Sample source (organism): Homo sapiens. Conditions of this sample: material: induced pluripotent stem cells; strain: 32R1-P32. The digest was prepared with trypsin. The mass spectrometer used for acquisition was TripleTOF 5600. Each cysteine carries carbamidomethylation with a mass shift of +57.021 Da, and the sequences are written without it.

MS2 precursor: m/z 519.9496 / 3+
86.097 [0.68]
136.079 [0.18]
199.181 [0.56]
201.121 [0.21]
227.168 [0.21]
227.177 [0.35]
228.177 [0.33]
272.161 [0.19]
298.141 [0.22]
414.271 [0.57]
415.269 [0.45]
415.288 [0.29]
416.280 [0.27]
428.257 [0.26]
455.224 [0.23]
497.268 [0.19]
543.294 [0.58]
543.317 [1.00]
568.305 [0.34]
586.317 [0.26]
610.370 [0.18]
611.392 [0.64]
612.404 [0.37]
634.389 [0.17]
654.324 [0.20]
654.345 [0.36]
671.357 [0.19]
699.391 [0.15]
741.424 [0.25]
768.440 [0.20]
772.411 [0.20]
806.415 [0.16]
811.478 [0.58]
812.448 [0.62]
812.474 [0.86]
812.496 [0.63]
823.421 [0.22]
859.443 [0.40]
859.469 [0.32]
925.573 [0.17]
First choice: LSVQSAISTQPEAVK (confidence 90%)
Error: -9.0 ppm | Intensity explained: 33% | Cleavages seen: 7 of 14 | Protein: Microtubule-actin cross-linking factor 1, isoforms 1/2/3/4/5 (MACF1, Q9UPN3) | Neutral mass: 1556.827 Da | Residues the ladder does not order: L1-S2, V3-Q4, S5-A6, P11-K15
Explained peaks: 86.097 imm(L/I); 201.121 b2; 272.161 y5^2; 428.257 b4; 497.268 b5-H2O; 543.317 y5; 568.305 b6-H2O; 586.317 b6; 654.345 y6-NH3; 671.357 y6; 699.391 b7; 768.440 b8-H2O; 772.411 y7; 859.443 y8